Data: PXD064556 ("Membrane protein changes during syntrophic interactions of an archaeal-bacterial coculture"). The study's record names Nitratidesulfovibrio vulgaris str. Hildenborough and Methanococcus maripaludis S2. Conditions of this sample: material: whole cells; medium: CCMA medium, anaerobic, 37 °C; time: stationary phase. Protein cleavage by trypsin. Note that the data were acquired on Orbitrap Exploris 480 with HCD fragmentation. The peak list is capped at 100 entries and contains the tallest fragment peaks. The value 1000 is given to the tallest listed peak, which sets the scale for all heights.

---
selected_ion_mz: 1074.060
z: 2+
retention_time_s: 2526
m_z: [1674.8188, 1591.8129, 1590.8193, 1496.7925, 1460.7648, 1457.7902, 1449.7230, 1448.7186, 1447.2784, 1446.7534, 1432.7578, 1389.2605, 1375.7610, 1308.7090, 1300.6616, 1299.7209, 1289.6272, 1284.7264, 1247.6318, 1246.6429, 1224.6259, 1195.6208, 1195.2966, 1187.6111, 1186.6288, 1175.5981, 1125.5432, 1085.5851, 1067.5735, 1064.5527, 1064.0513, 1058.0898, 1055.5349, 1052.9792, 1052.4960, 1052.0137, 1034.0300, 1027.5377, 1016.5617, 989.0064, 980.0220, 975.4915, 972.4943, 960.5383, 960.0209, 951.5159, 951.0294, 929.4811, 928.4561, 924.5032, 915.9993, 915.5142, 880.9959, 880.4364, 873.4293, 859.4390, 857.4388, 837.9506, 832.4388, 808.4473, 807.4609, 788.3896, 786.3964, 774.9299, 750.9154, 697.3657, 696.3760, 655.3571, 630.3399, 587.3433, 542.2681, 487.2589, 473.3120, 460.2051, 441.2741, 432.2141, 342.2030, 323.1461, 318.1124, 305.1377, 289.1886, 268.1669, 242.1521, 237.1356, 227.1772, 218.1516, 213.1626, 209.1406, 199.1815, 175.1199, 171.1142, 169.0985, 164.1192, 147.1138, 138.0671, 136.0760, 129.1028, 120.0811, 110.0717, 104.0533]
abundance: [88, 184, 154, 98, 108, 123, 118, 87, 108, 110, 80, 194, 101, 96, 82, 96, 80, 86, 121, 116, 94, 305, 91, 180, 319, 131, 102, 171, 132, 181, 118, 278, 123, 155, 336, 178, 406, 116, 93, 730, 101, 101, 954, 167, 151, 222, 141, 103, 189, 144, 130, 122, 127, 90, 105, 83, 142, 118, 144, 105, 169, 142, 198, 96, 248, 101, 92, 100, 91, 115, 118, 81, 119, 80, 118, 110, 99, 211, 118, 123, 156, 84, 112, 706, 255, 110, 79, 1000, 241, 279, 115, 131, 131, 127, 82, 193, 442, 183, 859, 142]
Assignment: GLPTDDTYGALDRLADAIAAK
Match confidence: strong, 90%
Formula: C93H151N25O33; Backbone bonds with an ion: 10 of 20; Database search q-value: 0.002; Organism: Nitratidesulfovibrio vulgaris
Annotated peaks: {"129.10": "y1-H2O", "136.08": "imm Y", "147.11": "y1", "171.11": "b2", "218.15": "y2", "268.17": "b3", "289.19": "y3", "473.31": "y5", "774.93": "y15^2", "832.44": "y16^2", "873.43": "b17^2", "989.01": "y19^2", "1284.73": "y13", "1674.82": "b16"}